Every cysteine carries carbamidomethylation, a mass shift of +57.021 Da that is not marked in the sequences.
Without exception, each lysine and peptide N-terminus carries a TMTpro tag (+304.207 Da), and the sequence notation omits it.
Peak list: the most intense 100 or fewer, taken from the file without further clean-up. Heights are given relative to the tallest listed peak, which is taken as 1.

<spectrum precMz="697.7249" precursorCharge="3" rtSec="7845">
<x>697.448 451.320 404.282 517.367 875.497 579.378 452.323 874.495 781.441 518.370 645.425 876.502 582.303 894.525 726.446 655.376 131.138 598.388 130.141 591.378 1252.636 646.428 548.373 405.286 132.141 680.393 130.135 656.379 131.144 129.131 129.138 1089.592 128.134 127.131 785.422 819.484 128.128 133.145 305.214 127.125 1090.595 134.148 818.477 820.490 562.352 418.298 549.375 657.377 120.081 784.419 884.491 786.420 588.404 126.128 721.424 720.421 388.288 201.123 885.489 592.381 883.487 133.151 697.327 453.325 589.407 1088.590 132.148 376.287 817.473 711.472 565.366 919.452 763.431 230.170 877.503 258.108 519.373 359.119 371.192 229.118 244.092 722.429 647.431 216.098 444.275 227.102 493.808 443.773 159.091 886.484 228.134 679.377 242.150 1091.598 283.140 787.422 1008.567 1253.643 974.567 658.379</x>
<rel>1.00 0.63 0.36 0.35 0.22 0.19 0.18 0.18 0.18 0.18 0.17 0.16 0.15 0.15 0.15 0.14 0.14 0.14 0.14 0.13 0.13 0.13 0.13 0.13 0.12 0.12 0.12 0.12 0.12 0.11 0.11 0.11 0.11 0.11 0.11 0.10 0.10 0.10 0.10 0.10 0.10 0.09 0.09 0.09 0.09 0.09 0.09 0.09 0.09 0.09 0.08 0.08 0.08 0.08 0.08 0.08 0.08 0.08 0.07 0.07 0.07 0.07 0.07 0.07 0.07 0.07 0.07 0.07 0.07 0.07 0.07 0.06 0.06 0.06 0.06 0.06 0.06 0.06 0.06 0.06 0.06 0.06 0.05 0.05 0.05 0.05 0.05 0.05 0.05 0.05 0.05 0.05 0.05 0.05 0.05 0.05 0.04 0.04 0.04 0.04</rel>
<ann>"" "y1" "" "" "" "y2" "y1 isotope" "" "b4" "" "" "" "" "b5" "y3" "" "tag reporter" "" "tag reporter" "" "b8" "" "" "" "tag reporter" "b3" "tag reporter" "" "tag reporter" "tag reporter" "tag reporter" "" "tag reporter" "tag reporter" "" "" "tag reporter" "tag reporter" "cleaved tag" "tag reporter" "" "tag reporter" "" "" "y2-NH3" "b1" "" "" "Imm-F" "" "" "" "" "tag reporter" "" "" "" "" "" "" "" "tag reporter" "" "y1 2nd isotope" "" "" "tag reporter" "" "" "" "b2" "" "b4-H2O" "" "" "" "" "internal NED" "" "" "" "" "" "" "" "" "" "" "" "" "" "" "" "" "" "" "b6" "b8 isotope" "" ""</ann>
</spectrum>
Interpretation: LFDTLNEDLFQK
Match probability: 99%
Modifications: only the fixed ones
Calculated monoisotopic mass: 2090.1545 Da
Precursor error: -0.8 ppm
Share of listed intensity explained: 37%
Backbone bonds with an ion: 10 of 11
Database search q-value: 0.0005
From protein: Heat shock 70 kDa protein 13 (HSPA13, P48723)

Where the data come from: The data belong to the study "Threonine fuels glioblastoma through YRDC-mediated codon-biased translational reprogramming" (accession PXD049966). Sample from Homo sapiens. Proteins were cut into peptides with trypsin. Measured on Orbitrap Fusion Lumos (HCD).